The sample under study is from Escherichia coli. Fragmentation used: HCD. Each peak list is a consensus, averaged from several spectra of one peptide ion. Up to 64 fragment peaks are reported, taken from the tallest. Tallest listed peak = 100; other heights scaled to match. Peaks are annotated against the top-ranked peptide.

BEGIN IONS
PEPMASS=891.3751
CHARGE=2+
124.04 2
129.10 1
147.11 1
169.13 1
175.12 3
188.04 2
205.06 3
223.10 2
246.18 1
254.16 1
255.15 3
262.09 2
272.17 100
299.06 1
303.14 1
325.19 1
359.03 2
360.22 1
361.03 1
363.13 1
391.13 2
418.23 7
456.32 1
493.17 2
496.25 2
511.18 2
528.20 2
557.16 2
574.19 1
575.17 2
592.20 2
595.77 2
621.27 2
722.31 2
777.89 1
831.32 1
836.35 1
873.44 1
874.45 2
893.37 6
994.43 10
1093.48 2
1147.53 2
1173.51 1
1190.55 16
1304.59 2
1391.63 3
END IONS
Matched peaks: y1-H2O = 129.10 | y1 = 147.11 | b2 = 205.06 | y2 = 246.18 | b3 = 262.09 | y3 = 360.22 | a4 = 363.13 | b4 = 391.13 | b6-CH4SO = 528.20 | b6-H2O = 574.19 | b6-NH3 = 575.17 | b6 = 592.20 | y11²⁺ = 595.77 | y5 = 621.27 | y6 = 722.31 | y7 = 836.35 | y8 = 893.37 | y9 = 994.43 | y10 = 1093.48 | y11-NH3 = 1173.51 | y11 = 1190.55 | y12 = 1304.59 | y13 = 1391.63
Assignment: GM(ox)GESNPVTGNTC(carb)DNVK, probability 0.99
Monoisotopic mass: 1780.7356 Da; Bond coverage: 14 of 16; Organism: Escherichia coli; Order not shown by the fragments: G1-M2, C13-D14